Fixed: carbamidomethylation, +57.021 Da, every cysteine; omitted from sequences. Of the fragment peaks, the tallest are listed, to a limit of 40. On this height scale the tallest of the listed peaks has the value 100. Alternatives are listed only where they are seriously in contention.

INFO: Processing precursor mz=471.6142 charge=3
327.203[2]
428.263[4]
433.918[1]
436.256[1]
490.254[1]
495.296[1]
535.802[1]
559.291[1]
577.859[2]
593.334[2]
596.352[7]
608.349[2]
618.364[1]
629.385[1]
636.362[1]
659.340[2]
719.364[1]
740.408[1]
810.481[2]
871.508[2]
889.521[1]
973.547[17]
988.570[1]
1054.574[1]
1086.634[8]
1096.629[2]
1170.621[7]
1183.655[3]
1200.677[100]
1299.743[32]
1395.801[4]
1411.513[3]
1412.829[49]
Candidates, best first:
1. LVNIYK(+86.04)NVVHK (strong, 90%)
Mods: hydroxyisobutyrylation on K6 | Calculated mass: 1411.8187 Da | Protein: 5'-3' exoribonuclease 2 (Xrn2, Q9DBR1) | Location: 363-373 | Organism: Mus musculus | Observed mass: 1411.821 Da
Ions assigned: y(5) 596.35; y(6) 810.48; y(7) 973.55; y(8) 1086.63; y(9) 1200.68; y(10) 1299.74; y(10)^3+ 433.92; b(3) 327.20; y(9)-NH3 1183.66; parent 1412.83

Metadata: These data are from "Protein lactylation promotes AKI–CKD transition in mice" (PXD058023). Origin (species): Mus musculus. The sample: material: kidney. The proteins underwent trypsin digestion. Acquisition instrument: timsTOF Pro. The software merged each recognised isotope cluster into one peak at charge 1.